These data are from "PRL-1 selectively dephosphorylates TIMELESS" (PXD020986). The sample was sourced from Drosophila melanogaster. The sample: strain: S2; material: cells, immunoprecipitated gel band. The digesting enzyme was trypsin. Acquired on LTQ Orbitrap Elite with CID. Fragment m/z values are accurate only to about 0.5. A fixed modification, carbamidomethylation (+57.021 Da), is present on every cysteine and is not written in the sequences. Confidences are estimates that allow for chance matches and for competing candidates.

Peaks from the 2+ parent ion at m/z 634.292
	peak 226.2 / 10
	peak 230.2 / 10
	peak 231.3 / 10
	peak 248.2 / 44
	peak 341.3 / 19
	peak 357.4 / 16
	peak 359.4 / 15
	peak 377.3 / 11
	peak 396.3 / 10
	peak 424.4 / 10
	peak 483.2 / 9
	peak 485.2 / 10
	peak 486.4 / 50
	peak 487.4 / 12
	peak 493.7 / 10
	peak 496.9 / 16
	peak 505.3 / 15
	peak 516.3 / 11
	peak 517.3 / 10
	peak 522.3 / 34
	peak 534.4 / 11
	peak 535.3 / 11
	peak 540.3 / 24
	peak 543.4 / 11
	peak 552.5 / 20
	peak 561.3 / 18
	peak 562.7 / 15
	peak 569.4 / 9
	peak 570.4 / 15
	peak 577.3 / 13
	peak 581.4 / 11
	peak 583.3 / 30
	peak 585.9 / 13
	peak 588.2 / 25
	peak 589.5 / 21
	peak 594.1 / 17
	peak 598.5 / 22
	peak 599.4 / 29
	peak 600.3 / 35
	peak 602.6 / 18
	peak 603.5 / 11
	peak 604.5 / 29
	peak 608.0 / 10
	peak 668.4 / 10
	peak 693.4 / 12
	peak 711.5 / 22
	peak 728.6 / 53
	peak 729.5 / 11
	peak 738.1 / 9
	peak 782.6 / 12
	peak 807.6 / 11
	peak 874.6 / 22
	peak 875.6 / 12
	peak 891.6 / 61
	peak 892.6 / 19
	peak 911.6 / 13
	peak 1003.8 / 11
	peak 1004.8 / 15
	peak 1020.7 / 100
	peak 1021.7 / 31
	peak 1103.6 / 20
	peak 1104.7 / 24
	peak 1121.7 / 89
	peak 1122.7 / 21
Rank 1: NQIENEYETK, 0.98
PTMs: none
Bond coverage: 5 of 9
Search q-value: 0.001
Source protein: Gustatory receptor 64f (gr64f, D7FA55)
Measured neutral mass: 1266.569 Da
What each peak is: b2-NH3+ (226.2), y2-NH3+ (231.3), y2+ (248.2), y3-H2O+ (359.4), y3+ (377.3), y4+ (540.3), b5-H2O+ (581.4), b5+ (599.4), b6-NH3+ (711.5), b6+ (728.6), b6+ isotope (729.5), b7+ (891.6), b7+ isotope (892.6), b8+ (1020.7), b8+ isotope (1021.7), b9-H2O+ (1103.6), b9-NH3+ (1104.7), b9+ (1121.7), b9+ isotope (1122.7)